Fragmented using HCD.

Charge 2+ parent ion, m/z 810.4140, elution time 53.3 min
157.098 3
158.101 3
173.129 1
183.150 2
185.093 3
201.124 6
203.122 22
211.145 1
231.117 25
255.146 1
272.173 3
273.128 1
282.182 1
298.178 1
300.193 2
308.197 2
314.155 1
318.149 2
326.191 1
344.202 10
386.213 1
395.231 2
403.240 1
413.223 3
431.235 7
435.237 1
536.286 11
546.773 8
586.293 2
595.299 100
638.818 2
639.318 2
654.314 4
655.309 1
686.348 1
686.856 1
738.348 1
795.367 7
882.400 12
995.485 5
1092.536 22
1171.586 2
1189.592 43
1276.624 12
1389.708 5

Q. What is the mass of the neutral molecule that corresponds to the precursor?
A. 1618.813 Da [(m/z − 1.00728) × 2].

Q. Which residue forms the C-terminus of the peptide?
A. Arginine, written R.

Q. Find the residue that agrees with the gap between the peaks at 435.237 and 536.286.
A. Taking the difference yields 101.049, in agreement with threonine (T), residue mass 101.048.

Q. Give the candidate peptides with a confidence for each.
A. MVLSPPLSGSDTYPR
Estimated confidence: confident
Other contenders: none in contention

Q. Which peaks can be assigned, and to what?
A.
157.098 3 int. SP-CO
158.101 3 unassigned
173.129 1 int. LS-CO
183.150 2 int. PL-CO
185.093 3 int. SP
201.124 6 int. LS
203.122 22 a(2)
211.145 1 int. PL
231.117 25 b(2)
255.146 1 y(2)-NH3
272.173 3 y(2)
273.128 1 unassigned
282.182 1 int. VLS-H2O
298.178 1 int. LSP
300.193 2 int. VLS
308.197 2 int. PPL
314.155 1 unassigned
318.149 2 unassigned
326.191 1 b(3)-H2O
344.202 10 b(3)
386.213 1 unassigned
395.231 2 int. LSPP
403.240 1 a(4)
413.223 3 b(4)-H2O
431.235 7 b(4)
435.237 1 y(3)
536.286 11 y(4)
546.773 8 y(10) 2+
586.293 2 y(11)-H2O 2+
595.299 100 y(11) 2+
638.818 2 y(12) 2+
639.318 2 y(12) 2+ isotope
654.314 4 unassigned
655.309 1 unassigned
686.348 1 y(13)-H2O 2+
686.856 1 y(13)-H2O 2+ isotope
738.348 1 y(6)
795.367 7 y(7)
882.400 12 y(8)
995.485 5 y(9)
1092.536 22 y(10)
1171.586 2 y(11)-H2O
1189.592 43 y(11)
1276.624 12 y(12)
1389.708 5 y(13)

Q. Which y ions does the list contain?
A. y2, y3, y4, y6, y7, y8, y9, y10, y11, y12 and y13.

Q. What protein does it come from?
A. Serine/threonine-protein kinase PAK 5 (PAK5, Q9P286), residues 338 to 352.

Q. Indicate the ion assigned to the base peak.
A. m/z 595.299 is identified as y(11) 2+, representing the last 11 residues (PPLSGSDTYPR), charge 2+.

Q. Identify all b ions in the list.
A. b2, b3 and b4.